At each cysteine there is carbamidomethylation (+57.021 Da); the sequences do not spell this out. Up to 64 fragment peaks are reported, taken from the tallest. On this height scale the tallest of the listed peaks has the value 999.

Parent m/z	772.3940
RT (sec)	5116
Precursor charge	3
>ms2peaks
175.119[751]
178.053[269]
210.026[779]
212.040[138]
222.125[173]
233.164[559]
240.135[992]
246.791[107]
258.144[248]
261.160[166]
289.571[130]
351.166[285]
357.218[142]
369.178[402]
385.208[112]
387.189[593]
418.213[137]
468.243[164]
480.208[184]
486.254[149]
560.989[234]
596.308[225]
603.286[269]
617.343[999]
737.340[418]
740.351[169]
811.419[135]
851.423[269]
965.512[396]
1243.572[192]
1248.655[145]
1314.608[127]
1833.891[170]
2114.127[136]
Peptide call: EKEVQPGVNRVVQDMGNPYR (highly likely)
Calculated monoisotopic mass: 2314.1488 Da
Mass error: +4.9 ppm
Intensity explained: 42%
From protein: Uncharacterized protein (LtaPh_3026500, A0A640KMQ3)
Residues: 468-487
Peaks accounted for: 175.12 y1; 240.14 b2-H2O; 258.14 b2; 369.18 y6 2+; 387.19 b3; 418.21 y3-NH3; 468.24 b4-H2O; 486.25 b4; 596.31 b5-H2O; 737.34 y6; 851.42 y15 2+

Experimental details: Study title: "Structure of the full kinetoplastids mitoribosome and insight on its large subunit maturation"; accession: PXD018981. The study covers Leishmania tarentolae and Trypanosoma cruzi cruzi. Enzyme: trypsin. Mass spectrometer: Q Exactive. Fragmentation method: HCD.